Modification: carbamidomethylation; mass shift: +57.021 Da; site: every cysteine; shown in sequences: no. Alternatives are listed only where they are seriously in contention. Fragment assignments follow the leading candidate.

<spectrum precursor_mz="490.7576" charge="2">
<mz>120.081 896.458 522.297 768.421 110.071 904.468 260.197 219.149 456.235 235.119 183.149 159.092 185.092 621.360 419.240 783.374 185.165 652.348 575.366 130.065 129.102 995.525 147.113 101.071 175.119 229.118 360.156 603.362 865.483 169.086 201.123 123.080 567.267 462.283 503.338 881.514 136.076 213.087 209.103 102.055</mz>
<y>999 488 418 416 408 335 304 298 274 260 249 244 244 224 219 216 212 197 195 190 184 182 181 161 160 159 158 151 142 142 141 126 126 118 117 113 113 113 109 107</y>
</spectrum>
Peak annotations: y1 +K (147.113), y2 +I (260.197), y4 +FD (522.297), y5 +V (621.360), y7 +PF (865.483), b2 +DP (213.087), b3 +F (360.156), y1-18 (129.102), a2 (185.092), Imm-F (120.081)
Leading candidate: DPFVFDIK (prob. 0.50) or DPFVFDLK (prob. 0.50)
Leucine and isoleucine cannot be told apart here.

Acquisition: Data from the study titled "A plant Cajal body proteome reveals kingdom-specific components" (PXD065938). The sample comes from Nicotiana benthamiana. Enzymatic digestion was performed using trypsin. Processing: isotope clusters collapsed and converted to charge 1; other peaks left as measured.